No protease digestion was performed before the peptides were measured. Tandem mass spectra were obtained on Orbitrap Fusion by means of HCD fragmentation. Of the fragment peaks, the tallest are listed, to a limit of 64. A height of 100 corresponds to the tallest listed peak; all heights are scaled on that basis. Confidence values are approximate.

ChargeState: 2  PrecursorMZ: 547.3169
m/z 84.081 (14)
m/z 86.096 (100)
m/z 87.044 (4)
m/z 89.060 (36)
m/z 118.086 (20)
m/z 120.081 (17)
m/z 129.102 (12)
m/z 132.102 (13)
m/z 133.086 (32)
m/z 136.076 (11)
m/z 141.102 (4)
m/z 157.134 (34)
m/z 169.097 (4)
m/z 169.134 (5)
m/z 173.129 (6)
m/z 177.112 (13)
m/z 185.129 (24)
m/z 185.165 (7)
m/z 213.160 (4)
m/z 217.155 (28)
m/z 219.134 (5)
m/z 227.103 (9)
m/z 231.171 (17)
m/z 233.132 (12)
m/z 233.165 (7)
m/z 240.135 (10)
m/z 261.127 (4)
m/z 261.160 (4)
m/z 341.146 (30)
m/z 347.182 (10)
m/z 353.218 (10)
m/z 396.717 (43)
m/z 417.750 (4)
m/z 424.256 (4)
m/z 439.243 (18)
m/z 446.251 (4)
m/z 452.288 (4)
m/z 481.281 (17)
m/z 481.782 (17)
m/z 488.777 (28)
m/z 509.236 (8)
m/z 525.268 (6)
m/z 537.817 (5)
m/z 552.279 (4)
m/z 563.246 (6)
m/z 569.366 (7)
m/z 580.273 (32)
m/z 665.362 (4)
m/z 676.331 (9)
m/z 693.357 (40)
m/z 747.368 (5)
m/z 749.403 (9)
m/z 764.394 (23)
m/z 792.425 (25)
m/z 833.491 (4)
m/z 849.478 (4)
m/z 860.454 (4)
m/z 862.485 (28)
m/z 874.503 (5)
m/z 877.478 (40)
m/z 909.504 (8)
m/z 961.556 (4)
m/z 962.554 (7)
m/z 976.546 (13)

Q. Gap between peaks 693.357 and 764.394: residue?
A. Gap: 71.037 | Match: alanine (A) | Residue mass: 71.037

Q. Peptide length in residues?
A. 11 residues long.

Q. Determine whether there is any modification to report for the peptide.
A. None to report.

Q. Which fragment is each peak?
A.
| m/z | ion |
|---|---|
| 118.09 | y1 +V |
| 217.16 | y2 +V |
| 569.37 | y6 |
| 909.50 | y9 +PEN |
| 185.13 | b2 +AL |
| 525.27 | b5 +PEN |
| 693.36 | b7 +PA |
| 764.39 | b8 +A |
| 877.48 | b9 +L |
| 976.55 | b10 +V |
| 676.33 | b7-NH3 |
| 747.37 | b8-NH3 |
| 860.45 | b9-NH3 |
| 157.13 | a2 |
| 665.36 | a7 |
| 849.48 | a9 |
| 240.14 | int PAA |
| 341.15 | int PEN |
| 353.22 | int PAAL |
| 452.29 | int PAALV |
| 509.24 | int PENPA |
| 580.27 | int PENPAA |
| 86.10 | Imm-L/I |

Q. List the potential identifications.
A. ALPENPAALVV
Match probability: 0.99

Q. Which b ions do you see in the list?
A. b2, b5, b7, b8, b9 and b10.

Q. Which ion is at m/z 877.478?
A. At m/z 877.478: b9, corresponding to the first 9 residues (ALPENPAAL), charge 1+.